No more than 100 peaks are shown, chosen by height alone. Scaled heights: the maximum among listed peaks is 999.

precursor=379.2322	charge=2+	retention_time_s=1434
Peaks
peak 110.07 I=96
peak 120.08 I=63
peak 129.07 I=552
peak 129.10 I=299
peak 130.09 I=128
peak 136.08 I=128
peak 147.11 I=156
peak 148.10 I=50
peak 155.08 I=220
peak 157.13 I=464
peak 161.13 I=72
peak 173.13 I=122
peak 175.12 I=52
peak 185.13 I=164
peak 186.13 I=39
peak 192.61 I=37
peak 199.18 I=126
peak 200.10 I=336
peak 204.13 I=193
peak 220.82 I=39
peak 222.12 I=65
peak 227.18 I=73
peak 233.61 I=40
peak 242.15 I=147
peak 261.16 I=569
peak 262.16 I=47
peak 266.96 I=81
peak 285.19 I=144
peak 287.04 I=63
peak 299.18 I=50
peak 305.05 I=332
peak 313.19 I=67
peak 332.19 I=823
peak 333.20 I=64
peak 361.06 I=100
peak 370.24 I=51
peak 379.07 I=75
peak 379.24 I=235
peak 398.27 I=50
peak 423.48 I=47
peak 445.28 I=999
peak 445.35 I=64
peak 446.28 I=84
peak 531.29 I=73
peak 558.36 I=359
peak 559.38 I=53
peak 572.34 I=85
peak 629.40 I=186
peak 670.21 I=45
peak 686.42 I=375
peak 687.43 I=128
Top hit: AGAIIAGGK - confident
Modifications: none
Formula: C33H60N10O10
Theoretical neutral mass: 756.4494 Da
Precursor mass error: +0.6 ppm
Share of listed intensity explained: 73%
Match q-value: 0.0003
Source protein: Succinate--CoA ligase [ADP/GDP-forming] subunit alpha, mitochondrial (SUCLG1, P53597)
Taxon: Homo sapiens
Specificity: one end was not made by the enzyme
Peaks accounted for: 147.11 = y1; 204.13 = y2; 261.16 = y3; 332.19 = y4; 445.28 = y5; 558.36 = y6; 629.40 = y7; 686.42 = y8; 129.07 = b2; 200.10 = b3; 313.19 = b4; 129.10 = y1-H2O; 130.09 = y1-NH3; 186.13 = y2-H2O; 285.19 = a4; 157.13 = int. AI-CO; 185.13 = int. AI; 199.18 = int. II-CO; 227.18 = int. II; 242.15 = int. GAI; 333.20 = y4 M+1; 446.28 = y5 M+1; 687.43 = y8 M+1

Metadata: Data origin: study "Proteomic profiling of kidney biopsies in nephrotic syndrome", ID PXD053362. Species of origin: Homo sapiens. Sample conditions: material: laser-microdissected kidney biopsy tissue (FFPE); clinical group: idiopathic nephrotic syndrome. Protein cleavage by trypsin. Run on Orbitrap Exploris 480, fragmented with HCD.